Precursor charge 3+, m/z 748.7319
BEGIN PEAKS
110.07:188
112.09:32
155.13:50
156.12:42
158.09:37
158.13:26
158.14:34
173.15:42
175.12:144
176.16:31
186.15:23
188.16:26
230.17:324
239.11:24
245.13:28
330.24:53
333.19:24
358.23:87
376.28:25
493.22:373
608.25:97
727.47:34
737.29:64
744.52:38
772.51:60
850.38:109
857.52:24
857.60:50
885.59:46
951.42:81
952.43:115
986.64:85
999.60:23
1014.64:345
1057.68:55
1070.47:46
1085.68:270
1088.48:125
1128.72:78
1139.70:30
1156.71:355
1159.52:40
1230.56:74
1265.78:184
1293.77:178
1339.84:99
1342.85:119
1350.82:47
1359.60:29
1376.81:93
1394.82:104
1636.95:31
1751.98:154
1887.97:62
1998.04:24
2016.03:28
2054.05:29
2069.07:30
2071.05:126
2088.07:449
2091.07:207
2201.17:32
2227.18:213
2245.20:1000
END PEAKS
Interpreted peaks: y1+ = 175.12; y3+ = 333.19; y4+ = 493.22; y5+ = 608.25; y6+ = 737.29; y7+ = 850.38; y8+ = 951.42; y9+ = 1088.48; y10+ = 1159.52; y11+ = 1230.56; y12+ = 1359.60; b1+ = 358.23; b3+ = 772.51; b4+ = 885.59; b5+ = 1014.64; b6+ = 1085.68; b7+ = 1156.71; b8+ = 1293.77; b9+ = 1394.82; b11+ = 1636.95; b12+ = 1751.98; y1-NH3+ = 158.09; y2-NH3+ = 245.13; y9-H2O+ = 1070.47; b9-H2O+ = 1376.81; a1+ = 330.24; a3+ = 744.52; a4+ = 857.60; a5+ = 986.64; a6+ = 1057.68; a7+ = 1128.72; a8+ = 1265.78; internal HT = 239.11; imm H = 110.07; imm R-NH3 = 112.09; intact tag = 230.17
Putative peptide: (tmt)-QGK(tmt)LEAAHTLEDC(cam)ASR (firm)
Mods: a TMT 6/10/11-plex tag on the N-terminus, a TMT 6/10/11-plex tag on K3 and carbamidomethylation on C13 | Theoretical neutral mass: 2243.1734 Da | Explained intensity: 58% | Bond coverage: 13 of 15 | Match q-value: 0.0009 | Source protein: Kinesin light chain 2 (KLC2, Q9H0B6) | Protein positions: 462-477 | Organism: Homo sapiens | Precursor neutral mass: 2243.174 Da

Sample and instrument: Origin (species): Homo sapiens. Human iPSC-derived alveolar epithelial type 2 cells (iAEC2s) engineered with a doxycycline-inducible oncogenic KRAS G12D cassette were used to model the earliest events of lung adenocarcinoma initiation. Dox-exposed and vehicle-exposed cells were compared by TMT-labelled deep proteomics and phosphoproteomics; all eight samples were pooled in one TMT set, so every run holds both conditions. The sample: strain: iPSC line with NKX2-1 GFP and SFTPC tdTomato reporters; material: iPSC-derived alveolar epithelial type 2 cells; genotype: doxycycline-inducible KRAS G12D in AAVS1; extract: whole proteome; tmt mix: doxycycline vs vehicle. The digest was prepared with trypsin. Acquisition instrument: Q Exactive HF-X. Peaks come from MaxQuant's processed lists, in which most multiply charged fragments are given as 1+.